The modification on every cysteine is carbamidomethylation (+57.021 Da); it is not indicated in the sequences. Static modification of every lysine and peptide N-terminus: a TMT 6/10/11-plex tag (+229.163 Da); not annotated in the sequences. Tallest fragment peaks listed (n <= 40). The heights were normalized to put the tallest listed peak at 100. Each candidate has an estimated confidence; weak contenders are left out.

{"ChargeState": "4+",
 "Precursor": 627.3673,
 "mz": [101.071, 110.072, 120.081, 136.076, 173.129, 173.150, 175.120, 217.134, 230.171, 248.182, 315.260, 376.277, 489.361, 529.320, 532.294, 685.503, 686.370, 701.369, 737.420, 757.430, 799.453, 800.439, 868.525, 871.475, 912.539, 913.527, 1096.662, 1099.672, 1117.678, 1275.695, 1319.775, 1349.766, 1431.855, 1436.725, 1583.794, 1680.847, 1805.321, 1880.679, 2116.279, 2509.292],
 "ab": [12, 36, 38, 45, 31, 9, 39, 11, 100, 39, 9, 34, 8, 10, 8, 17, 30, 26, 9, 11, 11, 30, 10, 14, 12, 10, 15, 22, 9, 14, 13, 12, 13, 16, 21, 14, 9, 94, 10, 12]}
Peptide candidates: {"GASSPGILVLTTGLSKPFM[Oxidation]R": "90%"}
Molecular formula: C107[13C]8H194N26[15N]2O31S; Monoisotopic mass: 2505.4395 Da; Precursor error: +0.3 ppm; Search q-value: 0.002; Organism: Homo sapiens
Peak labels:
175.120 → y1 +R
532.294 → b4
686.370 → b6 +PG
799.453 → b7 +I
912.539 → b8 +L
1431.855 → y11-CH4SO
120.081 → imm(F)
230.171 → whole tag

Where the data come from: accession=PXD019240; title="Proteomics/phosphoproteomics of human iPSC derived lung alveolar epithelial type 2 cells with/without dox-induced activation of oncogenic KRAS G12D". The biological source of the sample is Homo sapiens. Conditions of this sample: strain: iPSC line with NKX2-1 GFP and SFTPC tdTomato reporters; material: iPSC-derived alveolar epithelial type 2 cells; genotype: doxycycline-inducible KRAS G12D in AAVS1; extract: whole proteome; tmt mix: doxycycline vs vehicle. Digestion was done with trypsin. Acquired on Q Exactive HF-X. Where isotope peaks gave a fragment's charge, it was converted to its singly charged m/z.